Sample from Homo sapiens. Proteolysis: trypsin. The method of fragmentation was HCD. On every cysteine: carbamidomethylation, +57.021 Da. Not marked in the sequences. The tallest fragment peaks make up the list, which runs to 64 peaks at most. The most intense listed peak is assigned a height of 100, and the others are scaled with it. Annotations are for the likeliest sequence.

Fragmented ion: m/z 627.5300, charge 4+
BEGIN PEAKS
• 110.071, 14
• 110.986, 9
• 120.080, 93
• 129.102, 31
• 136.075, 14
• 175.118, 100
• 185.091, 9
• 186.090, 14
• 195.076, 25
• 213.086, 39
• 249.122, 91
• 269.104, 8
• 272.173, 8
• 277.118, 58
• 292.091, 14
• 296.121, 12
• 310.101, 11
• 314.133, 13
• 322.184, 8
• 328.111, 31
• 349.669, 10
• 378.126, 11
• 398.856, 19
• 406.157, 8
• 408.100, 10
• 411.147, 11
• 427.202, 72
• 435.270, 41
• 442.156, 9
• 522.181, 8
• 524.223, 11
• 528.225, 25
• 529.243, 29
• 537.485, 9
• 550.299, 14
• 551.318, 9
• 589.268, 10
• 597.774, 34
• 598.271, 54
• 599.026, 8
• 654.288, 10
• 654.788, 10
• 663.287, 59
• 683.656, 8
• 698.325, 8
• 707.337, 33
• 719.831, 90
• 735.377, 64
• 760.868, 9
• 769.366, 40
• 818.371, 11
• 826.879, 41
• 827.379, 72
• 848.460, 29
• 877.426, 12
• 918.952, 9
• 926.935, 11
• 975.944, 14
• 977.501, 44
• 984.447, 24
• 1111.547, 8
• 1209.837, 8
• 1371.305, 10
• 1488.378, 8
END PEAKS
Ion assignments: [(110.07, "imm H"), (175.12, "y1"), (185.09, "PD-28 internal"), (195.08, "b2-17"), (213.09, "PD internal"), (269.10, "MH internal"), (296.12, "PDT-18 internal"), (310.10, "b3-17"), (314.13, "PDT internal"), (328.11, "PDD internal"), (349.67, "y5^2+"), (398.86, "y9^3+"), (427.20, "y3"), (442.16, "b4"), (522.18, "b5-17"), (524.22, "y4-18"), (528.23, "PDTVD internal"), (529.24, "y8^2+"), (589.27, "y9-17^2+"), (597.77, "y9^2+"), (598.27, "y9^2+ 13C"), (654.29, "y10-18^2+"), (654.79, "y10-17^2+"), (663.29, "y10^2+"), (698.33, "y5"), (719.83, "y11^2+"), (769.37, "y12^2+"), (818.37, "y13-17^2+"), (826.88, "y13^2+"), (827.38, "y13^2+ 13C"), (926.94, "y15^2+"), (975.94, "y16-17^2+"), (984.45, "y16^2+")]
Rank 1: NPDDPDTVDVIMHMLDRDHDR selected as M+1 (likely, 70%) / N[+0.9840]PDDPDTVDVIMHMLDRDHDR (unlikely, 20%)
Either deamidation, or the instrument picked a heavier isotope.
From protein: Filaggrin-2 (FLG2, Q5D862) | Protein positions: 47-67 | Protein's organism: Homo sapiens | Precursor neutral mass: 2506.091 Da (M+1 peak)